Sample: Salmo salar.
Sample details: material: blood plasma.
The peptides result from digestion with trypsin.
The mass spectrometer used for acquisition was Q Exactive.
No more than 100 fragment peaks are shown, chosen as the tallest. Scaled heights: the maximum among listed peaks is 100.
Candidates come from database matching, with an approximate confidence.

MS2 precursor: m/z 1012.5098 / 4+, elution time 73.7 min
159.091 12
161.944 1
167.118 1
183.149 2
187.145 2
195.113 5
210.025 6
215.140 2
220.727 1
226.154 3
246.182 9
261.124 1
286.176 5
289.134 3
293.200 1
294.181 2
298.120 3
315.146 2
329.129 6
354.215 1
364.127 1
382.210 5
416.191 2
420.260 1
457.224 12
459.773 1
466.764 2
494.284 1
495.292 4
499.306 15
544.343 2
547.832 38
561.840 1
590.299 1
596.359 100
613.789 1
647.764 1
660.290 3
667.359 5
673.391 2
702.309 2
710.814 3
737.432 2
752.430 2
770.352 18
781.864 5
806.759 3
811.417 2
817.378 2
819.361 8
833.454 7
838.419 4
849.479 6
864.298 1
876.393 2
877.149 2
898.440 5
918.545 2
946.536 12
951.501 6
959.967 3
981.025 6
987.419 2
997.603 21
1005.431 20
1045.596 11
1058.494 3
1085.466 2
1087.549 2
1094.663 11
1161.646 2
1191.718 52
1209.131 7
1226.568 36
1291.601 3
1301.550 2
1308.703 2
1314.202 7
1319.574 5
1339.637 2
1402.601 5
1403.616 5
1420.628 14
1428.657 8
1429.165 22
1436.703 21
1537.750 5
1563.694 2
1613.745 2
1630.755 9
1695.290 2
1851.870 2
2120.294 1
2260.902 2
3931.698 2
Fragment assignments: y2 246.182; y5 544.343; y6 673.391; y9 997.603; y9++ 499.306; y10 1094.663; y10++ 547.832; y11 1191.718; y11++ 596.359; y18++ 981.025; y22++ 1209.131; y24++ 1314.202; b5 590.299; b7 819.361; b8 876.393; b9 1005.431; b11 1319.574; b11++ 660.290; b12 1420.628; b12++ 710.814; b14 1630.755; b25++ 1428.657; b9-H2O 987.419; b11-H2O 1301.550; b12-H2O 1402.601; b12-NH3 1403.616; b12-NH3++ 702.309; b14-NH3 1613.745; internal-PP-CO 167.118; internal-PP 195.113; internal-KP 226.154; internal-C(cam)K 289.134; internal-WQ 315.146; internal-PAC(cam) 329.129; internal-KPQ 354.215; internal-PQGV 382.210; internal-WQT 416.191; internal-PPPK 420.260; internal-PAC(cam)K 457.224; internal-PQGVI 495.292; internal-PLPAC(cam)K 667.359; imm W 159.091; b25++ isotope 1429.165
Peptide call: KTVTC(cam)NDGEWQTPLPAC(cam)KPQGVIC(cam)DPPPKVENAIVK (highly likely)
Modified residues: carbamidomethylation on C5, carbamidomethylation on C17 and carbamidomethylation on C24
Chemical formula: C176H284N48O55S3
Explained intensity: 67%
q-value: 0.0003
Species: Salmo salar
Residues whose order the peaks leave open: K1-C5, N6-D7, W10-Q11, P13-L14, P15-K18, P19-D25, P28-V30, N32-I34, V35-K36